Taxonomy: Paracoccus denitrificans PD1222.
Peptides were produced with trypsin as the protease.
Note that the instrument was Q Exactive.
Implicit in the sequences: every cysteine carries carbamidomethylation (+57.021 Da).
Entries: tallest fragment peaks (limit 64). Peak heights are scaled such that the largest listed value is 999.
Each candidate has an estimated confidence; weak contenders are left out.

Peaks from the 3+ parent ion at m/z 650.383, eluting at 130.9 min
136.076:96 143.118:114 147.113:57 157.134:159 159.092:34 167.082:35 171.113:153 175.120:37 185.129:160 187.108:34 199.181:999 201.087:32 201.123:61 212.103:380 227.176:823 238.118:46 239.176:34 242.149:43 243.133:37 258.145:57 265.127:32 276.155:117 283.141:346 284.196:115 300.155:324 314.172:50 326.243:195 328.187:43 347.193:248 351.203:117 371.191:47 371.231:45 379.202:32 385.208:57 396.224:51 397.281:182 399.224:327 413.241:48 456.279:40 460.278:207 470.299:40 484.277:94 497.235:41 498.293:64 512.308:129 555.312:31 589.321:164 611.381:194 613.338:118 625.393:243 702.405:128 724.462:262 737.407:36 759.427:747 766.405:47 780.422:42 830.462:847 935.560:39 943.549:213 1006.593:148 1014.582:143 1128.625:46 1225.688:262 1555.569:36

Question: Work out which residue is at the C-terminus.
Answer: Lysine, written K.

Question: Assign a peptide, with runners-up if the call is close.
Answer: LIVALDVPNALAGLELAEK (99%)

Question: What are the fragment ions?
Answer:
  147.113 y1+
  276.155 y2+
  347.193 y3+
  460.278 y4+
  589.321 y5+
  702.405 y6+
  759.427 y7+
  830.462 y8+
  943.549 y9+
  1014.582 y10+
  1128.625 y11+
  1225.688 y12+
  613.338 y12++
  227.176 b2+
  326.243 b3+
  397.281 b4+
  625.393 b6+
  724.462 b7+
  935.560 b9+
  1006.593 b10+
  258.145 y2-H2O+
  199.181 a2+
  143.118 internal-VA-CO
  157.134 internal-AL-CO
  171.113 internal-VA
  185.129 internal-AL
  201.087 internal-AE
  212.103 internal-PN
  242.149 internal-LAG
  243.133 internal-LE
  283.141 internal-PNA
  284.196 internal-IVA
  300.155 internal-ALD
  314.172 internal-ELA
  328.187 internal-LDV
  371.191 internal-AGLE
  396.224 internal-PNAL
  399.224 internal-VALD
  413.241 internal-GLEL

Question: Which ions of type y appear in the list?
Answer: y1, y2, y3, y4, y5, y6, y7, y8, y9, y10, y11 and y12.

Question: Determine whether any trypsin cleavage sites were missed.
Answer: None.

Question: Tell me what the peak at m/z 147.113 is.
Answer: What appears at m/z 147.113 is y1+, namely the last residue (K), charge 1+.

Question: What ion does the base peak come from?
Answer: For m/z 199.181, the assignment is a2+: the first 2 residues (LI), charge 1+, minus CO.